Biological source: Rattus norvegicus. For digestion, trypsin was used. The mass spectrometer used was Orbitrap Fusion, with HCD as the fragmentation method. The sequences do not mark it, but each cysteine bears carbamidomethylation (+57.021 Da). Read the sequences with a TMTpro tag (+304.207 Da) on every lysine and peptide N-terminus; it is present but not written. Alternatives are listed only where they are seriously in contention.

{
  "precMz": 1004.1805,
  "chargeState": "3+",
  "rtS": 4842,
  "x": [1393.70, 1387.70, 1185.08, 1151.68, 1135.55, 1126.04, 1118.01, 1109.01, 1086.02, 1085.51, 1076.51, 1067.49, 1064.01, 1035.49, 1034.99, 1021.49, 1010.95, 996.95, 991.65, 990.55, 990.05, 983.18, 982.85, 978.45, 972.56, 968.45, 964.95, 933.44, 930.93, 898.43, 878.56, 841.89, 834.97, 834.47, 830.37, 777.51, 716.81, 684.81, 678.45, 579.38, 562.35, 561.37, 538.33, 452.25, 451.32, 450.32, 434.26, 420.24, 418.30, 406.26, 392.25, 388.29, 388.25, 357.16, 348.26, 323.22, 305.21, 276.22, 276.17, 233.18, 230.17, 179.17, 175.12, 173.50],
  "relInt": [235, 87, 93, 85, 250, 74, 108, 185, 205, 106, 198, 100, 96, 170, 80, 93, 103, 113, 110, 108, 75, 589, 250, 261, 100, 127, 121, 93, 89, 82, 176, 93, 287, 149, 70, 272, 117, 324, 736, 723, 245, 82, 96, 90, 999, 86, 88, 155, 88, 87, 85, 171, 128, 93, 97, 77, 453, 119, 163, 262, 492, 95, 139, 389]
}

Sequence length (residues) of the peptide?
Length: 20 residues.

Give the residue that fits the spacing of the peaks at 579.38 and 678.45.
Observed difference: 99.07. Matching residue: valine (V). Residue mass: 99.07.

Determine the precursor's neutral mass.
Result 3009.520 Da; calc: (m/z − 1.00728) × 3.

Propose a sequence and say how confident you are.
{"M(ox)GFCTDREDINSLCLTVVQK": 0.99}

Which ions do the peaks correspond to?
305.21: tag ion
451.32: y1+
452.25: b1+
561.37: y2-H2O+
562.35: y2-NH3+
579.38: y2+
678.45: y3+
716.81: b9++
777.51: y4+
830.37: b11++
878.56: y5+
968.45: b6-CH4SO+
982.85: p-CH4SO+++
983.18: p-CH4SO+++ isotope
990.05: y14++
990.55: y14++ isotope
991.65: y6+
1109.01: b16-NH3++
1151.68: y7+

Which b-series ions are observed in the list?
b1, b9 and b11.